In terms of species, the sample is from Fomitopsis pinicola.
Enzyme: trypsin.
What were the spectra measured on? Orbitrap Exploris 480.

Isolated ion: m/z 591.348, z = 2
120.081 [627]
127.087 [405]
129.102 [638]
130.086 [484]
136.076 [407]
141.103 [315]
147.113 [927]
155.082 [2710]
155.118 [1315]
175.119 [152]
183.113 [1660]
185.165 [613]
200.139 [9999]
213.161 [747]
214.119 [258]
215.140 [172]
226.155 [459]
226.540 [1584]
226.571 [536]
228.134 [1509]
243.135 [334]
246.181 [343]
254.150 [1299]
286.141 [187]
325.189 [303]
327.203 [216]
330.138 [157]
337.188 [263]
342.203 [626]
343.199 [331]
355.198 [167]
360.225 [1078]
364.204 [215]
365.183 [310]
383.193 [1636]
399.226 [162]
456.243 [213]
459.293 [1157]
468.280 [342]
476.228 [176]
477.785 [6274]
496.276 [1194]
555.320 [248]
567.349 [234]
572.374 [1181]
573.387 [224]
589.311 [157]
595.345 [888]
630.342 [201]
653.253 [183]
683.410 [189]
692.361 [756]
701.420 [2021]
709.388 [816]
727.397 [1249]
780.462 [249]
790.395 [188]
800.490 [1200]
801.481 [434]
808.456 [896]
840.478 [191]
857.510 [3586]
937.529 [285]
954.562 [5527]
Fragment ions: [(147.113, "y1"), (246.181, "y2"), (360.225, "y3"), (459.293, "y4"), (572.374, "y5"), (701.420, "y6"), (800.490, "y7"), (857.510, "y8"), (954.562, "y9"), (477.785, "y9^2+"), (228.134, "b2"), (325.189, "b3"), (129.102, "y1-H2O"), (130.086, "y1-NH3"), (343.199, "y3-NH3"), (683.410, "y6-H2O"), (840.478, "y8-NH3"), (937.529, "y9-NH3"), (365.183, "b4-NH3"), (200.139, "a2"), (127.087, "int(PG-CO)"), (155.082, "int(PG)"), (185.165, "int(IV-CO)"), (213.161, "int(IV)"), (214.119, "int(VN)"), (215.140, "int(EI-CO)"), (243.135, "int(EI)"), (254.150, "int(PGV)"), (286.141, "int(GVE)"), (327.203, "int(IVN)"), (342.203, "int(VEI)"), (383.193, "int(PGVE)"), (399.226, "int(GVEI)"), (456.243, "int(EIVN)"), (496.276, "int(PGVEI)"), (595.345, "int(PGVEIV)")]
Suggested sequence: NLPGVEIVNVK
Certainty: almost certain, 99%
Mods: none
Formula: C53H92N14O16
Theoretical neutral mass: 1180.6816 Da
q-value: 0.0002
Observed mass: 1180.681 Da
Residues the ladder does not order: N1-L2